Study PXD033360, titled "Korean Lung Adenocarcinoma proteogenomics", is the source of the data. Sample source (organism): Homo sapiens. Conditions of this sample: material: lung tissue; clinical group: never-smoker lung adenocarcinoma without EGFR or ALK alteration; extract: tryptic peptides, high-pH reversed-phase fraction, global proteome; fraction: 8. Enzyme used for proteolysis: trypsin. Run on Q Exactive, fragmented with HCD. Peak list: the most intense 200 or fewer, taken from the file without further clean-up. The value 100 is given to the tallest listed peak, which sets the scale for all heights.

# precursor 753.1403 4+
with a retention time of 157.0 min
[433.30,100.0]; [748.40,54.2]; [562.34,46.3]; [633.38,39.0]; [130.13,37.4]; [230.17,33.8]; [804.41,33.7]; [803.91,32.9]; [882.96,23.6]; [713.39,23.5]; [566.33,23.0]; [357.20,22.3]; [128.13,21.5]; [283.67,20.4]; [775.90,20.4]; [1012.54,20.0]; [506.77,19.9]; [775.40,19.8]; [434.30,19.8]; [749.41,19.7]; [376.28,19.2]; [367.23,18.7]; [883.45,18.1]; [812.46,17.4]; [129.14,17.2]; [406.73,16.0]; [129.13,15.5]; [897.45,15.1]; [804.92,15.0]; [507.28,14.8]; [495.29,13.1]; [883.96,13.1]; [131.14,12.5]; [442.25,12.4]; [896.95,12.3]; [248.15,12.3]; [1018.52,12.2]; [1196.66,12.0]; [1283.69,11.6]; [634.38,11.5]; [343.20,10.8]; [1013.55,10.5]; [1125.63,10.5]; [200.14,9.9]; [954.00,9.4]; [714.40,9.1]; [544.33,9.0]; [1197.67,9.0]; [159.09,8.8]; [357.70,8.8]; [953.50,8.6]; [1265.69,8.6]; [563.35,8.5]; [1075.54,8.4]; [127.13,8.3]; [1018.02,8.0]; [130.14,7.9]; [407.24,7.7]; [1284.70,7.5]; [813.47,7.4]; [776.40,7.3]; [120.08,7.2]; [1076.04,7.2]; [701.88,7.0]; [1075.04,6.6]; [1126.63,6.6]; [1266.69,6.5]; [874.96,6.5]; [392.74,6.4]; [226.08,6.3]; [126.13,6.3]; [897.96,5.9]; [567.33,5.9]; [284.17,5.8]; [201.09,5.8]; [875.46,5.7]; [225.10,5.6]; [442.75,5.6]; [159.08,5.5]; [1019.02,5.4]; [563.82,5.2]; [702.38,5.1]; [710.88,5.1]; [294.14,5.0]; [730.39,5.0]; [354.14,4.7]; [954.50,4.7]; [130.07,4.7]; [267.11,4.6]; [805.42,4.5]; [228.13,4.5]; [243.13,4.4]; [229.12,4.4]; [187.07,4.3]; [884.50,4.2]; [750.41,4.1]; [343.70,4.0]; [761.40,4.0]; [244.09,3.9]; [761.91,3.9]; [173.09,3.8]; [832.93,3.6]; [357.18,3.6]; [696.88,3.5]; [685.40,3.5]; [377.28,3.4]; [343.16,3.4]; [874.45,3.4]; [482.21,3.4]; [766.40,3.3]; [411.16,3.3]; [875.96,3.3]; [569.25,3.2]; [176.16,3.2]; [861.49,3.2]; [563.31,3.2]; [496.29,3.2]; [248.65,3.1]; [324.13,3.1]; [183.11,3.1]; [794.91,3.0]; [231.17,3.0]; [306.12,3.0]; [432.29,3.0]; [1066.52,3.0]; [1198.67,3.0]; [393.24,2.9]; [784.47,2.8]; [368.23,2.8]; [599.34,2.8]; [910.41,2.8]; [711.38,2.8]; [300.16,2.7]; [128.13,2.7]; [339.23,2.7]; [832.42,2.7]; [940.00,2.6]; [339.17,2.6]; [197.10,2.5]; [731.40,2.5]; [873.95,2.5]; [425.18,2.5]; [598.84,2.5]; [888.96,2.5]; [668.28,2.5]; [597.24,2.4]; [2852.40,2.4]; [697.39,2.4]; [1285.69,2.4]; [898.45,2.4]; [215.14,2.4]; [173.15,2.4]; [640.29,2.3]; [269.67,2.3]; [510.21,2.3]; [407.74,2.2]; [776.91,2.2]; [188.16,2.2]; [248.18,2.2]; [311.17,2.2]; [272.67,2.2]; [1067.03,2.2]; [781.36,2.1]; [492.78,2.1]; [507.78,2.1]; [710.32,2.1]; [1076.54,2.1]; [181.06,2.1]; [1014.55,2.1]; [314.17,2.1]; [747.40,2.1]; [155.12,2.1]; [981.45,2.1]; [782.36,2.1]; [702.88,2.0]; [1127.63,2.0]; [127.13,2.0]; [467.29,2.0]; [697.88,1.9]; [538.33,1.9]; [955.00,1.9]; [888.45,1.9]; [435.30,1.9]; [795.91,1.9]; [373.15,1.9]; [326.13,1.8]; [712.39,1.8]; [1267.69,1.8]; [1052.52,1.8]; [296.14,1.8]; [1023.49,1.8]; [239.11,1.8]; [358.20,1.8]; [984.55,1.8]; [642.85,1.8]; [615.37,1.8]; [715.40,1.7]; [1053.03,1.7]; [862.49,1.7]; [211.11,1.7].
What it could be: {"(tmt)-HQAFVAELASHEGWLENIDAEGK(tmt)": "99%"}
PTMs: a TMT 6/10/11-plex tag on the N-terminus and a TMT 6/10/11-plex tag on K23
Elemental formula: C129[13C]8H207N33[15N]2O41
Calculated mass: 3008.5398 Da
Precursor error: -2.6 ppm
Intensity explained: 85%
Backbone bonds with an ion: 22 of 22
Taxon: Homo sapiens
Observed mass: 3008.532 Da
Fragment matches: y1 376.28; y2 433.30; y3 562.34; y4 633.38; y5 748.40; y6 861.49; y19+++ 766.40; b1 367.23; b2 495.29; b2++ 248.15; b3 566.33; b3++ 283.67; b4 713.39; b4++ 357.20; b5 812.46; b5++ 406.73; b6++ 442.25; b7 1012.54; b7++ 506.77; b8 1125.63; b8++ 563.31; b9 1196.66; b9++ 598.84; b10 1283.69; b11++ 710.88; b12++ 775.40; b13++ 803.91; b14++ 896.95; b15++ 953.50; b16++ 1018.02; b17++ 1075.04; y3-H2O 544.33; y3-H2O++ 272.67; y4-H2O 615.37; y5-H2O 730.39; b10-H2O 1265.69; b11-H2O++ 701.88; b13-H2O++ 794.91; b17-NH3++ 1066.52; a1 339.23; a2 467.29; a3 538.33; a4 685.40; a5 784.47; a7 984.55; internal AS 159.08; internal AE-CO 173.09; internal EG 187.07; internal SH-CO 197.10; internal NI-CO 200.14; internal AE 201.09; internal EL-CO 215.14; internal SH 225.10; internal EN-H2O 226.08; internal NI 228.13; internal ID 229.12; internal HE-CO 239.11; internal EL 243.13; internal EN 244.09; internal HE 267.11; internal ASH 296.14; internal VAE 300.16; internal HEG-H2O 306.12; internal AEL 314.17; internal HEG 324.13; internal LEN-H2O 339.17; internal NID 343.16; internal SHE 354.14; internal LEN 357.18; internal EGW 373.15; internal SHEG 411.16; internal ASHE 425.18; internal HEGW 510.21; Imm-F 120.08; Imm-W 159.09; whole tag 230.17; reporter ion 126.13; reporter ion 127.13; reporter ion 127.13; reporter ion 128.13; reporter ion 128.13; reporter ion 129.13; reporter ion 129.14; reporter ion 130.13; reporter ion 130.14; reporter ion 131.14; whole tag M+1 231.17; b2++ M+1 248.65; b3++ M+1 284.17; b4++ M+1 357.70; b4++ M+2 358.20; b1 M+1 368.23; y1 M+1 377.28; b5++ M+1 407.24; b5++ M+2 407.74; y2 M+1 434.30; y2 M+2 435.30; b6++ M+1 442.75; b2 M+1 496.29; b7++ M+1 507.28; b7++ M+2 507.78; b3 M+1 567.33; b9++ M+1 599.34; y4 M+1 634.38; b11-H2O++ M+1 702.38; b11-H2O++ M+2 702.88; b11++ M+1 711.38; b4 M+1 714.40; b4 M+2 715.40; y5-H2O M+1 731.40; y5 M+1 749.41; y5 M+2 750.41; b12++ M+1 775.90; b12++ M+2 776.40; b12++ M+3 776.91; b13++ M+1 804.41; b13++ M+2 804.92; b13++ M+3 805.42; b5 M+1 813.47; y6 M+1 862.49; b14++ M+1 897.45; b14++ M+2 897.96; b14++ M+3 898.45; b15++ M+1 954.00; b15++ M+2 954.50; b15++ M+3 955.00; b7 M+1 1013.55; b7 M+2 1014.55; b16++ M+1 1018.52; b16++ M+2 1019.02; b17-NH3++ M+1 1067.03; b17++ M+1 1075.54; b17++ M+2 1076.04; b17++ M+3 1076.54; b8 M+1 1126.63; b8 M+2 1127.63; b9 M+1 1197.67; b9 M+2 1198.67; b10-H2O M+1 1266.69; b10-H2O M+2 1267.69; b10 M+1 1284.70; b10 M+2 1285.69